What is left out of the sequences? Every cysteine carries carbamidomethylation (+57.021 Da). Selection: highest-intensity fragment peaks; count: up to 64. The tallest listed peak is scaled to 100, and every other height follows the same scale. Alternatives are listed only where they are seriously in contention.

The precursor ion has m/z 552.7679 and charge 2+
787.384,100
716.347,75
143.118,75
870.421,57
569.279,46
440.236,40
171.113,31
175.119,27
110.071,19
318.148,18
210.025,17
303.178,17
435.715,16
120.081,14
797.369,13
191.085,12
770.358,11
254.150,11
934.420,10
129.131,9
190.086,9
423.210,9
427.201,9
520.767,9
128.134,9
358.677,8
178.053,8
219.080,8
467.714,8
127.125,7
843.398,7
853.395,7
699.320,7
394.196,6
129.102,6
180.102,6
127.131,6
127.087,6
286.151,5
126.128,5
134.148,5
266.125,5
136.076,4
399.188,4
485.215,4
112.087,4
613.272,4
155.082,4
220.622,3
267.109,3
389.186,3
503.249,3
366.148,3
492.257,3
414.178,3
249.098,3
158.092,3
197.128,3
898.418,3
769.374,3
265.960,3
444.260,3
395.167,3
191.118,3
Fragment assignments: 175.119 -> y1 | 303.178 -> y2 | 440.236 -> y3 | 569.279 -> y4 | 716.347 -> y5 | 358.677 -> y5²⁺ | 787.384 -> y6 | 394.196 -> y6²⁺ | 934.420 -> y7 | 467.714 -> y7²⁺ | 171.113 -> b2 | 318.148 -> b3 | 389.186 -> b4 | 158.092 -> y1-NH3 | 286.151 -> y2-NH3 | 423.210 -> y3-NH3 | 699.320 -> y5-NH3 | 769.374 -> y6-H2O | 770.358 -> y6-NH3 | 870.421 -> y7-CH4SO | 435.715 -> y7-CH4SO²⁺ | 254.150 -> b3-CH4SO | 143.118 -> a2 | 520.767 -> p-CH4SO²⁺ | 191.085 -> int(M[Oxidation]A-CO) | 219.080 -> int(M[Oxidation]A) | 249.098 -> int(EH-H2O) | 266.125 -> int(HQ) | 267.109 -> int(EH) | 366.148 -> int(M[Oxidation]AF) | 395.167 -> int(EHQ) | 414.178 -> int(FEH) | 485.215 -> int(AFEH) | 110.071 -> imm. H | 112.087 -> imm. R-NH3 | 120.081 -> imm. F
Match: GLM[Oxidation]AFEHQR (0.99)
Formula: C47H73N15O14S; Theoretical neutral mass: 1103.5182 Da; Mass error: +2.7 ppm; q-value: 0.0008; Source protein: Neutral alpha-glucosidase AB (Ganab, Q8BHN3); Protein positions: 174-182; Taxon: Mus musculus; Precursor neutral mass: 1103.521 Da; Order not fixed by the main ion series: G1-L2

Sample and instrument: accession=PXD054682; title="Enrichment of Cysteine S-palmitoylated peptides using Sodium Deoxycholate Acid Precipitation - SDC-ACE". Organisms in this study: Acyrthosiphon pisum and Mus musculus. The sample: material: tissue membrane protein fraction (pooled TMT mix of six tissues); tmt channels: kidney, heart, brain, liver, brown adipose tissue, white adipose tissue (2 replicates each), tissue mixture; extract: SDC-ACE enriched de-palmitoylated peptides; method: TMTpro labelling, high pH RP fractionation, Orbitrap Exploris 480, HCD; fraction: high pH fraction 03. Digest: trypsin. Tandem mass spectra were obtained by HCD.